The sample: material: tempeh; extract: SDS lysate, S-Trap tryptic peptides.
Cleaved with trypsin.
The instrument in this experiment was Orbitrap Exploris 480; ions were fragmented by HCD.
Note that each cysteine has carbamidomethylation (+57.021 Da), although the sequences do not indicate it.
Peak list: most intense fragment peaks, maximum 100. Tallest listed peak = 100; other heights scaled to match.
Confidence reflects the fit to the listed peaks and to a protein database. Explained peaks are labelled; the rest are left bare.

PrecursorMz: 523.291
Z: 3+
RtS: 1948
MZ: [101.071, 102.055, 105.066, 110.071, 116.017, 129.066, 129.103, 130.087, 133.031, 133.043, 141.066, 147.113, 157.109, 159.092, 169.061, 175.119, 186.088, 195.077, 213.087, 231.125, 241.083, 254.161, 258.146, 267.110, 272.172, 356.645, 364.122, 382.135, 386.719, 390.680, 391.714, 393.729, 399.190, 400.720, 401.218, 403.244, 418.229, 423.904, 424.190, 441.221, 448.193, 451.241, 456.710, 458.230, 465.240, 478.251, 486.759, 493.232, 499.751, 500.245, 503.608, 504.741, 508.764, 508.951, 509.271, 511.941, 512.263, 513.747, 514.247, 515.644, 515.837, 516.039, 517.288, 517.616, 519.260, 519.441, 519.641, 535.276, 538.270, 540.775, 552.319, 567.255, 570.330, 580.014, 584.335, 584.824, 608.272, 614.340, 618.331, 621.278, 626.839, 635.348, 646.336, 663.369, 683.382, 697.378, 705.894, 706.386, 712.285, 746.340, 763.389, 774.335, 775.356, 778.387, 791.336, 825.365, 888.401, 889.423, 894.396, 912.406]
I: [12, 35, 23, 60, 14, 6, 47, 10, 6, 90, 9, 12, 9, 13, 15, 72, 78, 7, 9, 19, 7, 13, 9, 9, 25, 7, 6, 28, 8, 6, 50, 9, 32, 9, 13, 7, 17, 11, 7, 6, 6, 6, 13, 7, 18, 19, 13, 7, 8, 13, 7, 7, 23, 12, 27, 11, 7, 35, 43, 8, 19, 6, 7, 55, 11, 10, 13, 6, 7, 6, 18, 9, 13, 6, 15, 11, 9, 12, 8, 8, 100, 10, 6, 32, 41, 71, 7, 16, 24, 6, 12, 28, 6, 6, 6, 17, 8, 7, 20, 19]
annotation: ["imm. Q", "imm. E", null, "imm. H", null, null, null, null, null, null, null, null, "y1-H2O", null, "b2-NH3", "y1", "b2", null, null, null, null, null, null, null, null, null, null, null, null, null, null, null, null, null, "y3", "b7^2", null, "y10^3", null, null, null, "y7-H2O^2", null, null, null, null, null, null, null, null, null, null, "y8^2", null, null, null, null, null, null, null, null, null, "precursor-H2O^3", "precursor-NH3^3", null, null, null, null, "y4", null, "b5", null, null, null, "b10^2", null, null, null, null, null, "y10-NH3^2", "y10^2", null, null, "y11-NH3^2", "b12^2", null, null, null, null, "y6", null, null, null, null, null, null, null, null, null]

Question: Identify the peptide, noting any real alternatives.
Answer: GQIPRPRPQHPER
Chance of being right: 99%